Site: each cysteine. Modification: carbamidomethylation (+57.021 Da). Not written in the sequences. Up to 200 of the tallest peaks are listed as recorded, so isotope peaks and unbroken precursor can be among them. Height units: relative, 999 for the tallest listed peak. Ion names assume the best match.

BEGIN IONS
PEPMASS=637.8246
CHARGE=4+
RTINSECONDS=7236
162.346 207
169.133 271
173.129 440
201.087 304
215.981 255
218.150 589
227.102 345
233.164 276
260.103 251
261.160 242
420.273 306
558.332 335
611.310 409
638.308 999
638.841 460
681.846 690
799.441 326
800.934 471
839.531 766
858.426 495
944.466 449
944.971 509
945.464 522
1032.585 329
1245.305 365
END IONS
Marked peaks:
- 218.150: y2 +AK
- 558.332: y5 +KPD
- 681.846: y12(2+)
- 201.087: b2 +EA
- 944.466: b9
- 858.426: y15-H2O(2+)
- 945.464: b9+i
Best match: EALFSLGPEELGLFEDKDKPDAK (0.60)
Observed mass: 2547.269 Da

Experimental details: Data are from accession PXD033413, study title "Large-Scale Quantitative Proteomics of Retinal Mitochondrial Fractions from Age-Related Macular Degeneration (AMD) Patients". Species: Homo sapiens. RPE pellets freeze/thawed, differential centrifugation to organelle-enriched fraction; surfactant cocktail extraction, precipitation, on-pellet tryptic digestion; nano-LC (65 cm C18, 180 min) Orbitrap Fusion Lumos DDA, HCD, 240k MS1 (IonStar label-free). Experimental condition: material: retinal pigment epithelium, organelle-enriched fraction; clinical group: early AMD (Minnesota Grading System stage 2). Enzyme used for proteolysis: trypsin. What were the spectra measured on? Orbitrap Fusion Lumos.